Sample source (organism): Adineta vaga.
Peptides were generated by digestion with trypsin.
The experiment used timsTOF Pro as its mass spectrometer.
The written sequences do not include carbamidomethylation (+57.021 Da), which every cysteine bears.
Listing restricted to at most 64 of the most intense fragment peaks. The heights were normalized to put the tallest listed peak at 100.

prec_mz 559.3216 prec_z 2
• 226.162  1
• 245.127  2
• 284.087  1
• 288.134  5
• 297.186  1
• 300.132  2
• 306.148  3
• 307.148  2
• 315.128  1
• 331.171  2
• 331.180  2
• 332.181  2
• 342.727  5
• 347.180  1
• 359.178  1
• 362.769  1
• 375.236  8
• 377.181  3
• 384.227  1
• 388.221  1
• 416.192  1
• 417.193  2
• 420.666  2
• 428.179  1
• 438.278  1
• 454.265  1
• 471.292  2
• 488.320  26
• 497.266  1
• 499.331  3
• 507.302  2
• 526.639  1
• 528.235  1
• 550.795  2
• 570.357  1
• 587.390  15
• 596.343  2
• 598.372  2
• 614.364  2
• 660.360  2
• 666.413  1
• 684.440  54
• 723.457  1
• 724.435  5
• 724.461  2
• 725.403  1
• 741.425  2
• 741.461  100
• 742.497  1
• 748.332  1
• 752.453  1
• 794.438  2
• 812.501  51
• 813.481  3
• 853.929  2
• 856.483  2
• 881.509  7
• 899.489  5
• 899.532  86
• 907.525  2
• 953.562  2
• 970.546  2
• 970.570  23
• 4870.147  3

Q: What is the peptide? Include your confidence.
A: FASAGPVLSIR (prob. 98%)

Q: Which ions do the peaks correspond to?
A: [(288.13, "b3-H2O"), (306.15, "b3"), (342.73, "y6++"), (359.18, "b4-H2O"), (375.24, "y3"), (377.18, "b4"), (416.19, "b5-H2O"), (471.29, "y4-NH3"), (488.32, "y4"), (570.36, "y5-NH3"), (587.39, "y5"), (684.44, "y6"), (723.46, "y7-H2O"), (724.44, "y7-NH3"), (725.40, "b8-H2O"), (741.46, "y7"), (812.50, "y8"), (899.53, "y9"), (970.57, "y10")]

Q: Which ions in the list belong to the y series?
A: y3, y4, y5, y6, y7, y8, y9 and y10.

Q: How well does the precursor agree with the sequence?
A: Compared with the calculated m/z (559.3218), the error amounts to -0.4 ppm.